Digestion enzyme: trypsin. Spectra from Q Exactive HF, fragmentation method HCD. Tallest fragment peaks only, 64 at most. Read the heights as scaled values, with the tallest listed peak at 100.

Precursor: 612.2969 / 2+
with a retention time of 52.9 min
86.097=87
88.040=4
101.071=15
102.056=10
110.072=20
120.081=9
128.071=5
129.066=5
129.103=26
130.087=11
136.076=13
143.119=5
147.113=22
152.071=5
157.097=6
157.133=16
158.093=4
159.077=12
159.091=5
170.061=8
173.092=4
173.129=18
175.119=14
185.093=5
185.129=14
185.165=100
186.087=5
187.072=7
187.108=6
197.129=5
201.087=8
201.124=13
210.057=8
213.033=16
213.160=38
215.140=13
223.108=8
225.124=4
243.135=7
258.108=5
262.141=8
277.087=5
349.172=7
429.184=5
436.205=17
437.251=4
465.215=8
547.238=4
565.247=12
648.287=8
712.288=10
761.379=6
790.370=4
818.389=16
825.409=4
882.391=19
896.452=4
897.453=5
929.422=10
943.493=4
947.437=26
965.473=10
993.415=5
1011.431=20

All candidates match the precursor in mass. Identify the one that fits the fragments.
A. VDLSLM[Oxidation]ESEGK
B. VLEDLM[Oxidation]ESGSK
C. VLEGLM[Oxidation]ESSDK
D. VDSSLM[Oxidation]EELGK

Candidate C. Matched fragment ions of the b and y series: 1 for A, 4 for B, 9 for C and 1 for D.

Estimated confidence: 99%
Explained peaks: immonium L/I = 86.097, immonium D = 88.040, immonium E = 102.056, y1-H2O = 129.103, y1-NH3 = 130.087, y1 = 147.113, EG-CO internal = 159.077, a2 = 185.165, EG internal = 187.072, b2 = 213.160, LE-CO internal = 215.140, LE-H2O internal = 225.124, LE internal = 243.135, y2 = 262.141, M[Oxidation]E internal = 277.087, y3 = 349.172, y4 = 436.205, y5-H2O = 547.238, y5 = 565.247, y6-CH4SO = 648.287, y6 = 712.288, y8-CH4SO = 818.389, y8 = 882.391, y9-CH4SO = 947.437, y9-H2O = 993.415, y9 = 1011.431